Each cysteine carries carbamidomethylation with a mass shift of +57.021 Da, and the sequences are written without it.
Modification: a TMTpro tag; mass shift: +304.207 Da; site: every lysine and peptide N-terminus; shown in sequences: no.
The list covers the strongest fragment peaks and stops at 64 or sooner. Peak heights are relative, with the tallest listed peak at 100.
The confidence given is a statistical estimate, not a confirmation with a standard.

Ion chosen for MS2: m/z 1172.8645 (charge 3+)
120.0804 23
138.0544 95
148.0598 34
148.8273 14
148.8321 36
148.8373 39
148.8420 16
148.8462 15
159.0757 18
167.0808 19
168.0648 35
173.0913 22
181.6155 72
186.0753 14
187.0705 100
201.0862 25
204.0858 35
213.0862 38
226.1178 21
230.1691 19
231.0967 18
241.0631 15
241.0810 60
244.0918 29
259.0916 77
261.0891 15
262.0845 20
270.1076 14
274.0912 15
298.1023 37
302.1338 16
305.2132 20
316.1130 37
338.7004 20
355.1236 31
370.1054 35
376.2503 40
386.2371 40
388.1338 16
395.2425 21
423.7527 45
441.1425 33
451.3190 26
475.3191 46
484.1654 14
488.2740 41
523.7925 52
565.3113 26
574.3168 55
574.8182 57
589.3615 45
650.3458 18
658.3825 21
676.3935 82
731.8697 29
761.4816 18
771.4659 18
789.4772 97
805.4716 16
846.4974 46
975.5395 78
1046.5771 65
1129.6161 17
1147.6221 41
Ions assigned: {"y1+ +E": 148.06, "b1+ +A": 376.25, "b2+ +V": 475.32, "b3+ +N": 589.36, "b4+ +S": 676.39, "b5+ +L": 789.48, "b6+ +G": 846.50, "b7+ +E": 975.54, "b8+ +A": 1046.58, "b9+ +T": 1147.62, "y2-H2O+": 259.09, "y3-H2O+": 388.13, "b4-H2O+": 658.38, "b5-H2O+": 771.47, "b9-H2O+": 1129.62, "a5+": 761.48, "internal GEG": 244.09, "internal EEG-H2O": 298.10, "internal EAT": 302.13, "internal EEG": 316.11, "tag ion": 305.21}
Proposed peptide: AVNSLGEATCTAELIVETMEEGEGEGEEEE
How sure: 90%
Mods: only the fixed ones; Formula: C137[13C]7H231N33[15N]2O62S2; Mass error: +2.9 ppm; Explained intensity: 39%; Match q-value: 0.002; From protein: Myosin light chain kinase, smooth muscle (MYLK, Q15746); Taxon: Homo sapiens; Precursor neutral mass: 3515.572 Da; Termini: one end was not made by the enzyme

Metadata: The sample was obtained from Homo sapiens. Recorded for this sample: strain: RPE1; material: cells; tmt mix: wild type and Cdh1 mutant, barasertib and untreated. Proteolysis: trypsin. Instrument: Orbitrap Eclipse; fragmentation: HCD.